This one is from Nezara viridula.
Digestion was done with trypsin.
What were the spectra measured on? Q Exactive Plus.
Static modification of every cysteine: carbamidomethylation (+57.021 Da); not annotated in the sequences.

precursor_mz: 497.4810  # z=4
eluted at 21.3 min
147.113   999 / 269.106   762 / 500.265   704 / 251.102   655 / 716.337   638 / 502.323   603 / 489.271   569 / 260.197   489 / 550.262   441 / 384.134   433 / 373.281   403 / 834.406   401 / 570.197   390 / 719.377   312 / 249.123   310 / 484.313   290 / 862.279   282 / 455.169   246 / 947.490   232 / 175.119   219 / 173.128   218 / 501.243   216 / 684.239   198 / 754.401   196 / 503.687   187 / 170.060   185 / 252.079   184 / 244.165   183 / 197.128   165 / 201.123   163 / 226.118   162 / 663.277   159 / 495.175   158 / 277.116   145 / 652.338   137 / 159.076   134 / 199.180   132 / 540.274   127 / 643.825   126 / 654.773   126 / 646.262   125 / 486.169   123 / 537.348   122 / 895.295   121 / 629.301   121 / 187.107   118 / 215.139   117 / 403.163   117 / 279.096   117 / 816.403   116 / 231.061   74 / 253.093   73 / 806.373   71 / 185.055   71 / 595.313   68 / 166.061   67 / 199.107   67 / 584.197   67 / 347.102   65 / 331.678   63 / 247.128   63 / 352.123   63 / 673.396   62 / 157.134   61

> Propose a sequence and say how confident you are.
{"MHDADNNNKLDGCELIK": "confident"}

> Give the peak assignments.
147.113 -> y1 | 260.197 -> y2 | 373.281 -> y3 | 502.323 -> y4 | 331.678 -> y5 2+ | 719.377 -> y6 | 834.406 -> y7 | 947.490 -> y8 | 595.313 -> y10 2+ | 652.338 -> y11 2+ | 269.106 -> b2 | 384.134 -> b3 | 455.169 -> b4 | 570.197 -> b5 | 684.239 -> b6 | 663.277 -> b12 2+ | 484.313 -> y4-H2O | 816.403 -> y7-H2O | 643.825 -> y11-NH3 2+ | 895.295 -> b8-NH3 | 654.773 -> b12-NH3 2+ | 253.093 -> int. HD | 347.102 -> int. GCE | 403.163 -> int. CEL

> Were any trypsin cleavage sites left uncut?
Total missed: 1 (after K9).

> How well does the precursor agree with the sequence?
Taking 497.4807 as the calculated m/z, the error equals +0.7 ppm.

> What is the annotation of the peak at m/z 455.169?
The peak at m/z 455.169 is assigned to b4, which represents the first 4 residues (MHDA), charge 1+.